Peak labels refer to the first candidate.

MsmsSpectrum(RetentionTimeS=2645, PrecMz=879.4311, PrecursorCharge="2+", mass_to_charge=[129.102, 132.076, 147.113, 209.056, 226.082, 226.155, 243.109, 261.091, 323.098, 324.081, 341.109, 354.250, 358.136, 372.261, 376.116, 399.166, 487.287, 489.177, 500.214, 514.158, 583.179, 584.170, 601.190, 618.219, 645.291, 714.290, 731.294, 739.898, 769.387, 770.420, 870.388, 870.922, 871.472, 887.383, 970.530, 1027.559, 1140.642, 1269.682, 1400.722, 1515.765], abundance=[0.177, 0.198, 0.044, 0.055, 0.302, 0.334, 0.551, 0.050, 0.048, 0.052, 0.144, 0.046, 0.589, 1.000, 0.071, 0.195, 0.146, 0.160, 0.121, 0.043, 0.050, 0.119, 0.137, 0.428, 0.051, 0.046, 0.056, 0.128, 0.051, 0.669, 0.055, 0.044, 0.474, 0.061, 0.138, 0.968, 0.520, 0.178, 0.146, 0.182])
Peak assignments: 147.113 y1, 372.261 y3, 487.287 y4, 770.420 y6, 871.472 y7, 970.530 y8, 1027.559 y9, 1140.642 y10, 1269.682 y11, 1400.722 y12, 1515.765 y13, 243.109 b2, 358.136 b3, 489.177 b4, 618.219 b5, 129.102 y1-18, 354.250 y3-18, 226.082 b2-17, 341.109 b3-17, 601.190 b5-17, 870.922 p-17^2, 226.155 PK internal, 261.091 ME internal, 376.116 DME internal, 399.166 PWD internal, 500.214 TPWD internal
What it could be:
- NQDMEIGVTPWDPKK | 99%
Mods: none
Molecular formula: C77H120N20O25S
Share of listed intensity explained: 89%
Backbone bonds with an ion: 11 of 14
From protein: G protein-activated inward rectifier potassium channel 4 (KCNJ5, P48544)
Protein positions: 10-24
Taxon: Homo sapiens
Precursor neutral mass: 1756.848 Da
Residues the ladder does not order: N1-Q2, P10-W11, P13-K14

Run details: The sample under study is from Homo sapiens. Fragmentation was done with HCD.